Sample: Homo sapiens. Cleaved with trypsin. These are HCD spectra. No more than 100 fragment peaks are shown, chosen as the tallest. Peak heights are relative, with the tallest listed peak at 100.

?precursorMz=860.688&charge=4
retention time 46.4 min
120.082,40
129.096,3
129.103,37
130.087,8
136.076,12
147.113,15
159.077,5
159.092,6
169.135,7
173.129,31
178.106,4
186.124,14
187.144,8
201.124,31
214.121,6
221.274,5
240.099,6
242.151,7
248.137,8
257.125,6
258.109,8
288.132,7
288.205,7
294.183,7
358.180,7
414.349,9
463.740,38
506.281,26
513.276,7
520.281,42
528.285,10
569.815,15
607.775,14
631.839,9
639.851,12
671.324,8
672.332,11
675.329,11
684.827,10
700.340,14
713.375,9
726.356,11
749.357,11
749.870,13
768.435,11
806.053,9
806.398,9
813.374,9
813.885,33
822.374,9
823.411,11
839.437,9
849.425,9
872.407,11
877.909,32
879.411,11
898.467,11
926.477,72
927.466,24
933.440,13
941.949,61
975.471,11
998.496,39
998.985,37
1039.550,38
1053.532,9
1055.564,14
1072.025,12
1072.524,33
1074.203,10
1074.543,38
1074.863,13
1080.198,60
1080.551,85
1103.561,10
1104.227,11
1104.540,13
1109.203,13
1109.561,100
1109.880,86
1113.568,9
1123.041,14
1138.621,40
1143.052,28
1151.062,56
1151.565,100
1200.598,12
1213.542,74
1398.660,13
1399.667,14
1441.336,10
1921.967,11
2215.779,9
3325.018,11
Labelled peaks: 147.113 is y1 +K; 294.183 is y2 +F; 528.285 is y4 +SF; 672.332 is y6 +SG; 872.407 is y8 +EA; 1213.542 is y11 +PED; 671.324 is y12++ +K; 1398.660 is y13 +G; 749.357 is y14++ +V; 813.885 is y15++ +E; 877.909 is y16++ +Q; 941.949 is y17++ +Q; 998.496 is y18++ +I; 1072.025 is y19++ +F; 1151.062 is y21++ +GT; 1200.598 is y22++ +V; 1080.198 is y30+++; 1109.203 is y31+++ +S; 201.124 is b2 +LS; 926.477 is b9; 463.740 is b9++; 1039.550 is b10 +L; 520.281 is b10++; 1138.621 is b11 +V; 569.815 is b11++; 129.103 is y1-H2O; 130.087 is y1-NH3; 726.356 is y7-NH3; 933.440 is y17-NH3++; 639.851 is b13-H2O++; 713.375 is b14-H2O++; 898.467 is b17-NH3++; 173.129 is a2; 159.077 is SA internal; 186.124 is GK internal; 240.099 is QE-H2O internal; 242.151 is IQ internal; 257.125 is QQ internal; 258.109 is QE internal; 120.082 is imm. F; 1072.524 is y19++ iso1; 1151.565 is y21++ iso1; 1399.667 is y13 iso1
Hits:
#1 LSGSARPQELVGTFIQQEVGKPEDEASGSFFK as its M+1 isotope (0.90)
PTMs: none
Formula: C152H236N40O51
Theoretical neutral mass: 3437.7103 Da
Bond coverage: 19 of 31
Protein: Protein transport protein Sec16A (SEC16A, O15027)
Species: Homo sapiens
Order not fixed by the main ion series: G3-E9, G12-T13, P22-D24, E25-A26, S27-G28, S29-F30